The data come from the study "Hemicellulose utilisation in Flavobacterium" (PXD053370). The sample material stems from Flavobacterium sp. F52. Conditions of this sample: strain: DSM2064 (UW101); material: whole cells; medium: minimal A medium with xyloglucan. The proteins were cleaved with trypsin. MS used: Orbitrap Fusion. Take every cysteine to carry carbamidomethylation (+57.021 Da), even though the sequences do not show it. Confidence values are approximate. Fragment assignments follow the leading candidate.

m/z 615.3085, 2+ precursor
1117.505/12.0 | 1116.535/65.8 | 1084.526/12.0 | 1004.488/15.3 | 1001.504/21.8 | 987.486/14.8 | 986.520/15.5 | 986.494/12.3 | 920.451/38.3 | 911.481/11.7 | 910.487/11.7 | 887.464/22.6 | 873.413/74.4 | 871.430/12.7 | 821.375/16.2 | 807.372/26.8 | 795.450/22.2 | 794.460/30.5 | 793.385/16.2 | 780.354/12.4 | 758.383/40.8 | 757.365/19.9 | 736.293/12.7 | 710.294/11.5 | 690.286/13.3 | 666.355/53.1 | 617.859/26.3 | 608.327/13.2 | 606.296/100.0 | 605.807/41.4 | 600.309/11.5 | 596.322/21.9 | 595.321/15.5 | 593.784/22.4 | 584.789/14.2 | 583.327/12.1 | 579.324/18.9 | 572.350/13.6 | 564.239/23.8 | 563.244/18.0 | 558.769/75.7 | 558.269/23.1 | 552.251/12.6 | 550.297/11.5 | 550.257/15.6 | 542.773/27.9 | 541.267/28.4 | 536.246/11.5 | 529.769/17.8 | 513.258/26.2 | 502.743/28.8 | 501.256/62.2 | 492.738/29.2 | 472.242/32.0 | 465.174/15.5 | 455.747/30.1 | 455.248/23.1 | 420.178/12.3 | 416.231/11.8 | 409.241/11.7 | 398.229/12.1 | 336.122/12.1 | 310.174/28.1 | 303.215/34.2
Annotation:
310.174,y_2 +YK
409.241,y_3 +V
595.321,y_4 +W
758.383,y_5 +Y
873.413,y_6 +D
1001.504,y_7 +K
501.256,y_7 2+
1116.535,y_8 +D
558.769,y_8 2+
472.242,b_4
821.375,b_6 +YW
920.451,b_7 +V
492.738,y_7-NH3 2+
550.257,y_8-NH3 2+
793.385,a_6
465.174,DYW internal
564.239,DYWV internal
Peptide candidates: {"IDKDYWVYK": 0.90}
PTMs: none | Elemental formula: C60H84N12O16 | Monoisotopic mass: 1228.6128 Da | Observed mass: 1228.602 Da | Order not fixed by the main ion series: Y8-K9